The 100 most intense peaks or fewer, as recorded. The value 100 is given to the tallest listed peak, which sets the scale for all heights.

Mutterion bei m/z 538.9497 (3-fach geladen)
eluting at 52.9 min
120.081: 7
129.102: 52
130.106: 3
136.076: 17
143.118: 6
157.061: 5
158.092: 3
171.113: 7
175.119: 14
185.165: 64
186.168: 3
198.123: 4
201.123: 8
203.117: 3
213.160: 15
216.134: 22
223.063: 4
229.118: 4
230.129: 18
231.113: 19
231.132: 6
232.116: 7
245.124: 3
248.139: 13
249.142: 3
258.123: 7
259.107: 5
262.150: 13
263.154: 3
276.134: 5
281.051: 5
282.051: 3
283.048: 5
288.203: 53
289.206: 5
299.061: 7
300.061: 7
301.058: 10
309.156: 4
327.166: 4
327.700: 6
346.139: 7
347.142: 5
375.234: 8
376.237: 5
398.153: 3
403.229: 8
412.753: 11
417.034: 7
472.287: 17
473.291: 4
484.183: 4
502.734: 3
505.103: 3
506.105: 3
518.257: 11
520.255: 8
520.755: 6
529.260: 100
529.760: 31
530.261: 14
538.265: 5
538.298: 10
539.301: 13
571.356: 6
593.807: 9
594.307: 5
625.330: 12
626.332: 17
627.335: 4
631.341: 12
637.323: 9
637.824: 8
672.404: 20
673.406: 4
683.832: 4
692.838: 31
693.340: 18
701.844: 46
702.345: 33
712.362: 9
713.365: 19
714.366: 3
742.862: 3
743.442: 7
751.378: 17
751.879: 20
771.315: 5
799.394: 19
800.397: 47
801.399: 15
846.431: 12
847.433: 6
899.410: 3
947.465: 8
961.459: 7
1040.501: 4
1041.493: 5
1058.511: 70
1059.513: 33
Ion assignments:
- 175.119: y1 +R
- 288.203: y2 +L
- 403.229: y3 +D
- 518.257: y4 +D
- 631.341: y5 +L
- 846.431: y7 +SQ
- 961.459: y8 +D
- 1058.511: y9 +P
- 593.807: y10++ +K
- 637.323: y11++ +S
- 701.844: y12++ +E
- 751.378: y13++ +V
- 213.160: b2 +IV
- 158.092: y1-NH3
- 1040.501: y9-H2O
- 1041.493: y9-NH3
- 692.838: y12-H2O++
- 742.862: y13-NH3++
- 185.165: a2
- 186.168: a2 13C
- 289.206: y2 13C
- 594.307: y10++ 13C
- 637.824: y11++ 13C
- 693.340: y12-H2O++ 13C
- 702.345: y12++ 13C
- 751.879: y13++ 13C
- 847.433: y7 13C
- 1059.513: y9 13C
First choice: IVESKPDSQLDDLR 99%
Modifications: none; From protein: NEDD8-activating enzyme E1 regulatory subunit (CHLRE_01g002350v5, A0A2K3E4R9); Protein positions: 171-184; Species: Chlamydomonas reinhardtii; Neutral mass: 1613.827 Da

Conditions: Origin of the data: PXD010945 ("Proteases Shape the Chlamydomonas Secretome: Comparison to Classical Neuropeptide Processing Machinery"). The biological source of the sample is Chlamydomonas reinhardtii. Sample conditions: material: soluble secretome of mating gametes; extract: SDS-PAGE gel slice, tryptic digest. Digested with trypsin. The peptides were measured on Orbitrap Fusion.